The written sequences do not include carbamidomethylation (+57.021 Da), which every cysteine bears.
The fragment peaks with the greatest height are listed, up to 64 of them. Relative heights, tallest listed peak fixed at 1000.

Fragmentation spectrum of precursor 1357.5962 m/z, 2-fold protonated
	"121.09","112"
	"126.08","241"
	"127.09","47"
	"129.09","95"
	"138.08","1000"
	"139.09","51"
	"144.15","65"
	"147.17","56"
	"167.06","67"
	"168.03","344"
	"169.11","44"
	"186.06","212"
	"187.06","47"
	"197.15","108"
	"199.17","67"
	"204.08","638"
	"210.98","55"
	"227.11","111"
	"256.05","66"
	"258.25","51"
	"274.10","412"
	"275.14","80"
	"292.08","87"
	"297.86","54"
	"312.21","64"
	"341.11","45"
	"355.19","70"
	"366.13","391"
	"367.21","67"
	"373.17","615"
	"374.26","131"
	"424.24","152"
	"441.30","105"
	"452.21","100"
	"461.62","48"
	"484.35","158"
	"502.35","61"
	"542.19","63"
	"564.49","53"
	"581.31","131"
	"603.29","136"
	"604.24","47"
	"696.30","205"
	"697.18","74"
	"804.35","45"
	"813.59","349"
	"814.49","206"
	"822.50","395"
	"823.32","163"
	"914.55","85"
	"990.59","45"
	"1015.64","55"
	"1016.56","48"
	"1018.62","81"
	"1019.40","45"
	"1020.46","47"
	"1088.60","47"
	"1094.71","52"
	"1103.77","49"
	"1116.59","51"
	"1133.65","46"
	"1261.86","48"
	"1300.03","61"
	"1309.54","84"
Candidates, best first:
1. VTNHEDGS[Phospho]PVNEPNETTPLTEPEK: 0.55
2. VTNHEDGSPVNEPNET[Phospho]TPLTEPEK: 0.25
3. VTNHEDGSPVNEPNETT[Phospho]PLTEPEK: 0.15
These differ only in where the modification sits.
Source protein: Neural cell adhesion molecule 2 (NCAM2, O15394); Protein positions: 779-802; Precursor neutral mass: 2713.178 Da
Ions assigned (best match): 147.17 [y1], 373.17 [y3], 502.35 [y4], 603.29 [y5], 813.59 [y7], 914.55 [y8], 1015.64 [y9], 452.21 [b4], 581.31 [b5], 696.30 [b6], 129.09 [y1-H2O], 258.25 [y2-H2O], 355.19 [y3-H2O], 822.50 [b8-H3PO4], 424.24 [a4], 1018.62 [y19-H3PO4^2 or b10-H3PO4], 374.26 [y3 M+1], 604.24 [y5 M+1], 697.18 [b6 M+1], 814.49 [y7 M+1], 823.32 [b8-H3PO4 M+1]

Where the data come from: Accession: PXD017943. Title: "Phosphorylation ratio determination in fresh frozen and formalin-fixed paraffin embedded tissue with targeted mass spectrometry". The biological source of the sample is Homo sapiens. Recorded for this sample: material: fresh frozen brain tissue; clinical group: normal brain. The data come from Orbitrap Fusion Lumos. Fragment masses are of low resolution, good to about 0.5 m/z.